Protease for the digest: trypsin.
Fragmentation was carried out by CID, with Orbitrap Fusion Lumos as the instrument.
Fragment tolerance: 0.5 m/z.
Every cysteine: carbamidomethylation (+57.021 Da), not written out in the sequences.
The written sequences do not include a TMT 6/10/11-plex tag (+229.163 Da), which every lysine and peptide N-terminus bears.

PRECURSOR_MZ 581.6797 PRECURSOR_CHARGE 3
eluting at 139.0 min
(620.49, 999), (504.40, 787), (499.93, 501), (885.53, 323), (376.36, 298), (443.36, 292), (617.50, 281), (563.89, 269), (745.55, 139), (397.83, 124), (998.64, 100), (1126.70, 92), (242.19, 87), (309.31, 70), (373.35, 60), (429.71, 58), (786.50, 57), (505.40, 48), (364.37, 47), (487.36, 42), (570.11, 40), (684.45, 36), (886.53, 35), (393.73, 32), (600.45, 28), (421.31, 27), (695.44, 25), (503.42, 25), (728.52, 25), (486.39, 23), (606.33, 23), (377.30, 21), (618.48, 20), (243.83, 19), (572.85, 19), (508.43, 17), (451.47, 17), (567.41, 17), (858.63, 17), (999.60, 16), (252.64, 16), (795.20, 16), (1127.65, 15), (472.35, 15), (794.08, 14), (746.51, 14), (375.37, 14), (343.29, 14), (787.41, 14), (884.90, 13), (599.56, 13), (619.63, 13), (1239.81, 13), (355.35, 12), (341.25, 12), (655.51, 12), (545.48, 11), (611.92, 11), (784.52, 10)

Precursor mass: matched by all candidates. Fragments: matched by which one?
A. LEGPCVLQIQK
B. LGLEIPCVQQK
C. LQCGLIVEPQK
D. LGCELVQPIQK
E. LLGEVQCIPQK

Answer: A
Tally of matched b and y ions: 16 for A, 5 for B, 5 for C, 9 for D and 5 for E.

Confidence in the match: firm, 99%
What each peak is:
309.31: y(3)²⁺
373.35: y(4)²⁺
376.36: y(1)
377.30: y(1) M+1
393.73: b(5)²⁺
429.71: y(5)²⁺
443.36: b(6)²⁺
486.39: y(2)-H2O
487.36: y(2)-NH3
499.93: b(7)²⁺
504.40: y(2)
505.40: y(2) M+1
563.89: b(8)²⁺
600.45: y(3)-NH3
617.50: y(3)
618.48: y(3) M+1
620.49: b(9)²⁺
684.45: b(10)²⁺
728.52: y(4)-NH3
745.55: y(4)
746.51: y(4) M+1
786.50: b(5)
787.41: b(5) M+1
858.63: y(5)
885.53: b(6)
886.53: b(6) M+1
998.64: b(7)
999.60: b(7) M+1
1126.70: b(8)
1127.65: b(8) M+1
1239.81: b(9)